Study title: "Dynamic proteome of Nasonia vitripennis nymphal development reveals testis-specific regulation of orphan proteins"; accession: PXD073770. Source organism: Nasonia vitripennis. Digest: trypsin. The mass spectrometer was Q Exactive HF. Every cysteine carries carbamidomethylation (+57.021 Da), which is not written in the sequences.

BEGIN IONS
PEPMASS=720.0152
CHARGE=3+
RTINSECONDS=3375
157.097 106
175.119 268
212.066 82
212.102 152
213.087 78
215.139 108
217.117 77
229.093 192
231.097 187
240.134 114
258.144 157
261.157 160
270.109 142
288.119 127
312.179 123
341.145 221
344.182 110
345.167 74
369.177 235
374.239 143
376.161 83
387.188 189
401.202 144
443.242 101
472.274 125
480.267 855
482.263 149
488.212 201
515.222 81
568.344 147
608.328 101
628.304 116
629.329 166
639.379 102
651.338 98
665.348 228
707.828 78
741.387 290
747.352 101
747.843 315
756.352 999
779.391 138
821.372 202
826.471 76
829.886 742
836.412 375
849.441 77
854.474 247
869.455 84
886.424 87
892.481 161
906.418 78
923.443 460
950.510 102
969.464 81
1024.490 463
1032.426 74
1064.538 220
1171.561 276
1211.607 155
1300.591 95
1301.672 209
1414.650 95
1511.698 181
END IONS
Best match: VGTEIFPNEFTSGNGQPAHR
Confidence in the match: 0.99
Alternative assignments: none close
Chemical formula: C94H140N28O31; Precursor error: -0.1 ppm; Intensity explained: 75%; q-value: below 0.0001
Annotated peaks: {"y(1)": 175.119, "y(2)": 312.179, "y(4)": 480.267, "y(5)": 608.328, "y(6)": 665.348, "y(7)": 779.391, "y(8)": 836.412, "y(9)": 923.443, "y(10)": 1024.490, "y(11)": 1171.561, "y(12)": 1300.591, "y(13)": 1414.650, "y(13)++": 707.828, "y(14)": 1511.698, "y(14)++": 756.352, "y(15)++": 829.886, "y(16)++": 886.424, "b(2)": 157.097, "b(3)": 258.144, "b(4)": 387.188, "y(9)-NH3": 906.418, "y(14)-H2O++": 747.352, "y(14)-NH3++": 747.843, "y(15)-NH3++": 821.372, "b(3)-H2O": 240.134, "b(4)-H2O": 369.177, "b(5)-H2O": 482.263, "b(6)-H2O": 629.329, "b(9)-H2O": 969.464, "int. PN": 212.102, "int. TE-H2O": 213.087, "int. GNG": 229.093, "int. TE": 231.097, "int. IF": 261.157, "int. GTE-H2O": 270.109, "int. GTE": 288.119, "int. PNE": 341.145, "int. TEI": 344.182, "int. GTEI": 401.202, "int. FPNE": 488.212}